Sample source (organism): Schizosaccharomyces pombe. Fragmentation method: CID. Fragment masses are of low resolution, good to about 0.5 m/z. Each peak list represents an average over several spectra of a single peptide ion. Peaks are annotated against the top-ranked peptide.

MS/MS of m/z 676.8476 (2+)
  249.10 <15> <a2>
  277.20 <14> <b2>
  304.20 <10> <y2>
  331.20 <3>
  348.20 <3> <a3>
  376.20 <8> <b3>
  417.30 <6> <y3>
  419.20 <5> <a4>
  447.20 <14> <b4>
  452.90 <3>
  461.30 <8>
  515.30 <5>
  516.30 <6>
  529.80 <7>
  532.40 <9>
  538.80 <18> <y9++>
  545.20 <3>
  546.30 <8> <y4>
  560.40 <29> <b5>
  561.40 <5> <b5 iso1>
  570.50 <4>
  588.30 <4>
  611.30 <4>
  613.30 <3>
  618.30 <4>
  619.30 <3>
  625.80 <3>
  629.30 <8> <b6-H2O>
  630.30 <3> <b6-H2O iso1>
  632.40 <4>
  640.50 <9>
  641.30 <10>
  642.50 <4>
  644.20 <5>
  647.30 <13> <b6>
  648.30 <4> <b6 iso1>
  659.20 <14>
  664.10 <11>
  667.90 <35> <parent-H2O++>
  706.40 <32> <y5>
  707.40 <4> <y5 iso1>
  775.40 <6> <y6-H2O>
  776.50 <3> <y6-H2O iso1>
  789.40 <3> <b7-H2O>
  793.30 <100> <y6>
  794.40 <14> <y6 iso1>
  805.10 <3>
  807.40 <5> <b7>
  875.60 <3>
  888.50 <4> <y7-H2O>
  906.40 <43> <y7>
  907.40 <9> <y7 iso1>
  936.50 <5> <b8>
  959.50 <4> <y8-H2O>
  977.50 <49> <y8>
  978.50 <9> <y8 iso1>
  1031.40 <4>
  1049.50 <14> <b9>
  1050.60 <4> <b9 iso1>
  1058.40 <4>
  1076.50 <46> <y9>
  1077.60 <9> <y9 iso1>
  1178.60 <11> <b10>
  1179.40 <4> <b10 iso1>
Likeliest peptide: YIVALSC(+57.02)ELER (99%)
Elemental formula: C59H97N15O19S
Calculated monoisotopic mass: 1351.6806 Da
Intensity explained: 81%
Source protein: Putative coatomer subunit alpha (SPBPJ4664.04, Q96WV5)
Organism: Schizosaccharomyces pombe
Order taken from the database: Y1-I2